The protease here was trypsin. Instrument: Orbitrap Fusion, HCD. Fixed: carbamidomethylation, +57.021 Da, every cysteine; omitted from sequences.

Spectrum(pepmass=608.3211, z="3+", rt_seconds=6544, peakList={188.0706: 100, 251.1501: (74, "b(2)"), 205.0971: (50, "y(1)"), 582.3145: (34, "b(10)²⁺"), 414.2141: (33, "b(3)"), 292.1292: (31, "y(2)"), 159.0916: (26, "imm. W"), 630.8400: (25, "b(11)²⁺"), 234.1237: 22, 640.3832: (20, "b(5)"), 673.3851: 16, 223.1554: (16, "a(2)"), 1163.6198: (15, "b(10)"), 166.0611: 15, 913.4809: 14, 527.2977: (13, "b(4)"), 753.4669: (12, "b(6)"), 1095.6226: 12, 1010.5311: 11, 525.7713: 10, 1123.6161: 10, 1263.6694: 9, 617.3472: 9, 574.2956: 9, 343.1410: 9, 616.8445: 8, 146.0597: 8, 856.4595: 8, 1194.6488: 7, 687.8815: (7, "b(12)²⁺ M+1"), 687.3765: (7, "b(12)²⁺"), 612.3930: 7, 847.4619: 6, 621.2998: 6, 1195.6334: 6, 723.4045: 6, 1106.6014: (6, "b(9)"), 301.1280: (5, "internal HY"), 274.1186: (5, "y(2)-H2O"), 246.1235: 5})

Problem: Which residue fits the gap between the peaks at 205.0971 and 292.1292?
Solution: A residue mass of 87.0320, that of serine (S), matches the observed gap of 87.0321.

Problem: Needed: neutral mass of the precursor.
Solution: 1821.941 Da. Working: subtract the proton mass 1.00728 from the m/z, then multiply by 3.

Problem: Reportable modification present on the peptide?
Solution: No, none to report.

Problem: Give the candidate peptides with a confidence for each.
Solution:
  LHYLLLHTDGPLASSW	99%